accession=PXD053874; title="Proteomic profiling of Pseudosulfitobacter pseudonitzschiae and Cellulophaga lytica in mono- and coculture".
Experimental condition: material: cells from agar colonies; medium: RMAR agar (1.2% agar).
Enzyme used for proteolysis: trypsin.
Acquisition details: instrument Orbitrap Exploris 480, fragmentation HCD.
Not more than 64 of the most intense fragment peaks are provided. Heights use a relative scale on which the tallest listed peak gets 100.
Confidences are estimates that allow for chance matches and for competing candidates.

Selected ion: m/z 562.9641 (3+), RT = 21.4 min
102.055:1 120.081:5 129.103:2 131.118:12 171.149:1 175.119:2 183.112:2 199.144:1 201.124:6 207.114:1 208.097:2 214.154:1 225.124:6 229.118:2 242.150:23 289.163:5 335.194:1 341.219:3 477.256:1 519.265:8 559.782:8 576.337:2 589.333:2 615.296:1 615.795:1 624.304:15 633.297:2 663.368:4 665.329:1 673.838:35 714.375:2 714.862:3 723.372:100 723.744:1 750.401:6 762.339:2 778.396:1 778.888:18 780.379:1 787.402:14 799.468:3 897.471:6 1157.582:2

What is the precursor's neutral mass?
Subtract 1.00728 from the m/z and multiply the result by 3: 1685.870 Da.

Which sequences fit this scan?
LQVVESLRESQENR
Posterior probability: 0.99
Other possibilities: -

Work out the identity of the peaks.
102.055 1 imm(E)
120.081 5 ?
129.103 2 ?
131.118 12 ?
171.149 1 internal-VV-CO
175.119 2 y(1)
183.112 2 internal-SL-H2O
199.144 1 internal-VV
201.124 6 internal-SL
207.114 1 ?
208.097 2 ?
214.154 1 a(2)
225.124 6 b(2)-NH3
229.118 2 internal-VE
242.150 23 b(2)
289.163 5 y(2)
335.194 1 ?
341.219 3 b(3)
477.256 1 ?
519.265 8 ?
559.782 8 y(9)++
576.337 2 ?
589.333 2 ?
615.296 1 ?
615.795 1 y(10)-NH3++
624.304 15 y(10)++
633.297 2 y(5)
663.368 4 ?
665.329 1 y(11)-NH3++
673.838 35 y(11)++
714.375 2 ?
714.862 3 y(12)-NH3++
723.372 100 y(12)++
723.744 1 ?
750.401 6 ?
762.339 2 y(6)
778.396 1 y(13)-H2O++
778.888 18 y(13)-NH3++
780.379 1 ?
787.402 14 y(13)++
799.468 3 ?
897.471 6 ?
1157.582 2 ?

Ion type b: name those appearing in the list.
b2 and b3.

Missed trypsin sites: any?
Yes: after R8 (1 in all).